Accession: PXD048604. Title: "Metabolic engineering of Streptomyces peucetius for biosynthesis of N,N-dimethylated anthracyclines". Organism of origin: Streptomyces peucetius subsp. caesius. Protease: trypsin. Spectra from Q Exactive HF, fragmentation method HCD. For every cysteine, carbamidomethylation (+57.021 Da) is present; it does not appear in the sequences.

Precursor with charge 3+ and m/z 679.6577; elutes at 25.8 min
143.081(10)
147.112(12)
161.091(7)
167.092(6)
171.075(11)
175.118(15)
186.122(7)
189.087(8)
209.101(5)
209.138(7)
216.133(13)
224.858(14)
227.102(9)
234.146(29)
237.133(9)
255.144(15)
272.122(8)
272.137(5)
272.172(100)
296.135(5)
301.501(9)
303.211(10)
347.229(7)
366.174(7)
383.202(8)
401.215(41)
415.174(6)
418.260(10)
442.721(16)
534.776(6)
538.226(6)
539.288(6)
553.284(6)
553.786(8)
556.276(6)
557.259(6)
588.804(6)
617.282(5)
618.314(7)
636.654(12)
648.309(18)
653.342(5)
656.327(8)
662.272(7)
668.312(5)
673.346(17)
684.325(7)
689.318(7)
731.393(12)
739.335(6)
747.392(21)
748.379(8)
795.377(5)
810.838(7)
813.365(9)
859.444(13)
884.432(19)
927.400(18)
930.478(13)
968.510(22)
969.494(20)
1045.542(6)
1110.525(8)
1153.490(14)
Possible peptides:
1) STTGTHVENPEHVDDALSK (confidence 99%)
PTMs: none | Calculated monoisotopic mass: 2035.9447 Da | Precursor error: +3.2 ppm | Matched intensity: 34% | Bonds covered: 12 of 18 | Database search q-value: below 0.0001 | Residues the ladder does not order: S1-T2, T3-T5, H6-V7, P10-E11
Annotation: 147.112 is y(1), 161.091 is a(2), 171.075 is b(2)-H2O, 189.087 is b(2), 216.133 is y(2)-H2O, 234.146 is y(2), 272.122 is b(3)-H2O, 296.135 is internal GTH, 347.229 is y(3), 366.174 is internal HVE, 418.260 is y(4), 442.721 is y(8)^2, 648.309 is y(6), 668.312 is y(12)-H2O^2, 684.325 is b(7), 747.392 is y(7), 795.377 is y(14)^2, 813.365 is b(8), 884.432 is y(8), 927.400 is b(9), 1110.525 is y(10), 1153.490 is b(11)
Probably mixed in: QREEIIAAGHAQIEADRK (3+, m/z 679.03): 303.211 is y(2), 618.314 is y(5), 656.327 is b(5), 731.393 is y(6), 968.510 is b(9)